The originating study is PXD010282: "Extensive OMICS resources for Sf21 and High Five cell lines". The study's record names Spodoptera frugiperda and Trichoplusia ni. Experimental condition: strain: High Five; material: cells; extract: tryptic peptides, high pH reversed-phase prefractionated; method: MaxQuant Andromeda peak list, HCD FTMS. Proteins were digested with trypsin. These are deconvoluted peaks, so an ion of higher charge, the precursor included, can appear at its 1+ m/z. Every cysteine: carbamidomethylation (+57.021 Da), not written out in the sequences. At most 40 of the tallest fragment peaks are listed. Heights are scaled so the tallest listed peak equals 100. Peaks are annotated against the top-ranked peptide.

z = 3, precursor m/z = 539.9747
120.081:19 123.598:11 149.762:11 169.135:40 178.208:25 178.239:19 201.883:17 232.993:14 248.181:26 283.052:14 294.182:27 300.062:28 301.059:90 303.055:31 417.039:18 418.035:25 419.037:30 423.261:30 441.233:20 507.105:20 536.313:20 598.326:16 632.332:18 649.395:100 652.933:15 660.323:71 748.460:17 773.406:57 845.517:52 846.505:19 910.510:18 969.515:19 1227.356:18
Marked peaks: {"294.182": "y2+ +FK", "536.313": "y4+ +LE", "649.395": "y5+ +L", "748.460": "y6+ +V", "845.517": "y7+ +P", "423.261": "y7++", "660.323": "b6+", "773.406": "b7+ +L", "120.081": "imm(F)"}
Best candidate: LSSKDELPVLLEFK [highly likely, 90%]
Mods: none
Calculated monoisotopic mass: 1616.9025 Da
Precursor mass error: -0.2 ppm
Bond coverage: 6 of 13
Precursor neutral mass: 1616.902 Da
Order taken from the database: L1-E6, L11-E12, F13-K14